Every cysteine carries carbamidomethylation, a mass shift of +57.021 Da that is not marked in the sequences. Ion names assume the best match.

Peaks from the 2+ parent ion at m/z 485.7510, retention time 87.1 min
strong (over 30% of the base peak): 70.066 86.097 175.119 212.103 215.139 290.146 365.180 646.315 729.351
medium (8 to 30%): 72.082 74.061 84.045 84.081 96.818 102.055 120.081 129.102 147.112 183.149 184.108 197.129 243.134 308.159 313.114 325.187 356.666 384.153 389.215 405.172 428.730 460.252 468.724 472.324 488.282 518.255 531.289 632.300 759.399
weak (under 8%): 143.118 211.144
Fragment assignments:
175.119 → y1
290.146 → y2
389.215 → y3
460.252 → y4
531.289 → y5
646.315 → y6
759.399 → y7
428.730 → y8^2+
212.103 → b2
325.187 → b3
308.159 → b3-NH3
184.108 → a2
183.149 → int. PL-CO
211.144 → int. PL
70.066 → immonium P
72.082 → immonium V
86.097 → immonium L/I
Peptide candidates:
#1 NPLDAAVDR | confident
Mods: none
Elemental formula: C40H67N13O15
Mass error: -0.5 ppm
Share of listed intensity explained: 49%
Bond coverage: 8 of 8
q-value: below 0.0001

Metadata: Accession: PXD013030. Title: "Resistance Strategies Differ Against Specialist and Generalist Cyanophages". Experimental condition: organism: Synechococcus; treatment: uninfected. Peptides were generated by digestion with trypsin. For these measurements the instrument was Q Exactive and fragmentation was done by HCD.